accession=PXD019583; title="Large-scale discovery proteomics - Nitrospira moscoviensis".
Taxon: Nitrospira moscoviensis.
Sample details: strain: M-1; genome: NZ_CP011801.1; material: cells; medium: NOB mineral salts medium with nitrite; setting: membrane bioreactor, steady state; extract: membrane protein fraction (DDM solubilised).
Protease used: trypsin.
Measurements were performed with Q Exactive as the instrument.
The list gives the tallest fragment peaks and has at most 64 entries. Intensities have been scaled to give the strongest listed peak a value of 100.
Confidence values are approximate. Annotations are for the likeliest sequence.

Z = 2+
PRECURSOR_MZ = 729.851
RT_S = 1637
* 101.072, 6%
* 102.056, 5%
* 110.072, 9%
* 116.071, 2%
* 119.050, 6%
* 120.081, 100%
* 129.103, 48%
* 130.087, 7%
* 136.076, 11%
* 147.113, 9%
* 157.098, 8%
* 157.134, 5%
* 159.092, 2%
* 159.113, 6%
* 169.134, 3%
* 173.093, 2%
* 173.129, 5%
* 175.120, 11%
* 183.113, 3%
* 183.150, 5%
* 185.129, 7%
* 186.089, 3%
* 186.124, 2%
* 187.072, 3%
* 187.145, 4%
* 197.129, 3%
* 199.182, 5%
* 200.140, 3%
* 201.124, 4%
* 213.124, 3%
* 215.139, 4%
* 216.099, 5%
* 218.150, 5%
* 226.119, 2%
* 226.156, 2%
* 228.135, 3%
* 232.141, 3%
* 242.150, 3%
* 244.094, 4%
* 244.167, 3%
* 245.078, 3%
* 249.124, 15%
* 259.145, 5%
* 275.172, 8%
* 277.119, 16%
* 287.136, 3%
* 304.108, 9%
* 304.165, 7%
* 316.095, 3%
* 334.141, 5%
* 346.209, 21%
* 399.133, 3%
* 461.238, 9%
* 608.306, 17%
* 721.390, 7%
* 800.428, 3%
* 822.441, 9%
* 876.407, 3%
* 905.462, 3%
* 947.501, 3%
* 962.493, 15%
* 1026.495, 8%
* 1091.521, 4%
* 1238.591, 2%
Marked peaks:
102.056  imm(E)
120.081  imm(F)
129.103  a2
130.087  y1-NH3
147.113  y1
157.098  b2
187.072  int EG
187.145  int TI-CO
197.129  int TI-H2O
200.140  y2-H2O
201.124  y2-NH3
215.139  int TI
218.150  y2
244.094  int DAG
249.124  int FE-CO
275.172  y3
277.119  int FE
304.165  b3
334.141  int FEG
346.209  y4
461.238  y5
608.306  y6
721.390  y7
822.441  y8
962.493  y10-CH4SO
1026.495  y10
Peptide call: GVFEGM(+15.99)TIFDAGAK, 99%
Mods: oxidation on M6
Theoretical neutral mass: 1457.6861 Da
Explained intensity: 68%
Cleavages seen: 11 of 13